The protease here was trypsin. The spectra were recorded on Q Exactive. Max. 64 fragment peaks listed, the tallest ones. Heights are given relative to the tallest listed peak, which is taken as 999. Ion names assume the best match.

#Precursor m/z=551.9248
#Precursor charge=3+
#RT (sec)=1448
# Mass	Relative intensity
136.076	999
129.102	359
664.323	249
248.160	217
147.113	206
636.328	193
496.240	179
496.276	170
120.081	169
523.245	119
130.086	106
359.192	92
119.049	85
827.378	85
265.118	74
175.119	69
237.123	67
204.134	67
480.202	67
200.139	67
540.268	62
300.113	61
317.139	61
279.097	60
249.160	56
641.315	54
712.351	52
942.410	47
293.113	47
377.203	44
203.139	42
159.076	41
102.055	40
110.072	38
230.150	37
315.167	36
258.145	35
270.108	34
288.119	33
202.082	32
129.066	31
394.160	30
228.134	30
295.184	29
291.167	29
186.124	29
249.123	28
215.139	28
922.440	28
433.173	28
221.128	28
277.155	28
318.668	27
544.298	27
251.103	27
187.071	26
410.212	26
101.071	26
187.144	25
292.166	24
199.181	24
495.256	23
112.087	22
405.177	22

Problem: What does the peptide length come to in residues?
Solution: Its length is 13 residues.

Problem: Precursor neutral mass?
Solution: 1652.753 Da, where the mass equals 3 times (m/z − 1.00728).

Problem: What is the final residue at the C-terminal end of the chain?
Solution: Lysine (K)

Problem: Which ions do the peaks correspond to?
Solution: 147.11: y1, 248.16: y2, 377.20: y3, 540.27: y4, 641.32: y5, 712.35: y6, 317.14: b2, 480.20: b3, 664.32: b5, 942.41: b7, 129.10: y1-H2O, 130.09: y1-NH3, 230.15: y2-H2O, 359.19: y3-H2O, 523.25: y4-NH3, 300.11: b2-NH3, 636.33: a5, 827.38: p 2+, 159.08: internal-DA-CO, 187.07: internal-DA, 237.12: internal-TY-CO, 249.16: internal-LY-CO, 251.10: internal-YD-CO, 265.12: internal-TY, 270.11: internal-DAT-H2O, 277.16: internal-LY, 279.10: internal-YD, 288.12: internal-DAT, 293.11: internal-YE, 394.16: internal-TYE, 102.06: immonium E, 112.09: immonium R-NH3, 136.08: immonium Y

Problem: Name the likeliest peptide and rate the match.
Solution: {"C[Carbamidomethyl]RYALYDATYETK": 0.99}

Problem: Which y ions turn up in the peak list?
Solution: y1, y2, y3, y4, y5 and y6.

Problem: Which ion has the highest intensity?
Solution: The identity of the m/z 136.076 peak is immonium Y: the immonium ion of tyrosine.

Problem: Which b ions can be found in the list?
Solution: b2, b3, b5 and b7.

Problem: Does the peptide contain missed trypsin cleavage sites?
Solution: Total missed: 1 (after R2).